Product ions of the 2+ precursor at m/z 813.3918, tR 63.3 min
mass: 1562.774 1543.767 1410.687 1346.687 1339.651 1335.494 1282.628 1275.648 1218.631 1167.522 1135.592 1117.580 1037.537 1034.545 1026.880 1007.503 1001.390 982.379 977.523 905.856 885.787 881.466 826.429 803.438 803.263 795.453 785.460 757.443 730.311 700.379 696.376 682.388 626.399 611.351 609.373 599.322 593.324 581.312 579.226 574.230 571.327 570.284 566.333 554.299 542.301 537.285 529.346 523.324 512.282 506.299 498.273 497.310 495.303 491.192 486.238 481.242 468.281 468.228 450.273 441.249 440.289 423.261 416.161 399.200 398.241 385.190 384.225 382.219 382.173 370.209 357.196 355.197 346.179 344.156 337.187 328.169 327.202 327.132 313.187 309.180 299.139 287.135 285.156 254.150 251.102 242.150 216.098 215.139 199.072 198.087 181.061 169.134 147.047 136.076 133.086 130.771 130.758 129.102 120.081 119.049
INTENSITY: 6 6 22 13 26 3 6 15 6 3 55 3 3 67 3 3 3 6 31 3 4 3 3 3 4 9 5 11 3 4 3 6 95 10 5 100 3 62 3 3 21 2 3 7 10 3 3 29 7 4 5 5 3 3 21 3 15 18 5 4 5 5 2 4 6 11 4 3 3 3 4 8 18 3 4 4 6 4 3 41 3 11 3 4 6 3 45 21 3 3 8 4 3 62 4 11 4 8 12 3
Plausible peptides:
* SQAGM[Oxidation]TGYGMPRQIL, probability 99%
PTMs: oxidation on M5
Molecular formula: C68H112N20O22S2
Intensity explained: 44%
Backbone bonds with an ion: 9 of 14
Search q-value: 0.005
Protein: Transgelin-2 (TAGLN2, P37802)
Species: Homo sapiens
Observed mass: 1624.769 Da
Order not fixed by the main ion series: S1-Q2, Y8-G9, R12-L15
Peaks accounted for: 529.346 -> y4 | 626.399 -> y5 +P | 757.443 -> y6 +M | 977.523 -> y8 +YG | 1034.545 -> y9 +G | 1135.592 -> y10 +T | 1282.628 -> y11 +M[Oxidation] | 1339.651 -> y12 +G | 1410.687 -> y13 +A | 216.098 -> b2 +SQ | 287.135 -> b3 +A | 344.156 -> b4 +G | 491.192 -> b5 +M[Oxidation] | 609.373 -> y5-NH3 | 1117.580 -> y10-H2O | 1218.631 -> y11-CH4SO | 1275.648 -> y12-CH4SO | 1346.687 -> y13-CH4SO | 198.087 -> b2-H2O | 199.072 -> b2-NH3 | 327.132 -> b4-NH3 | 574.230 -> b6-H2O | 982.379 -> b10-H2O | 242.150 -> int QI | 382.219 -> int PRQ | 495.303 -> int PRQI | 136.076 -> imm Y

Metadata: Sample species: Homo sapiens. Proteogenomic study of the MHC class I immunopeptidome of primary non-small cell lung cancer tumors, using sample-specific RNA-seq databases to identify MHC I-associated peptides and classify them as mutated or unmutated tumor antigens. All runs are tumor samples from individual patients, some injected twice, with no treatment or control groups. Conditions of this sample: material: lung tumor tissue; clinical group: non-small cell lung carcinoma; extract: MHC class I immunoprecipitation (W6/32), eluted peptides. No protease step here; the peptides were measured undigested. MS used: orbitrap.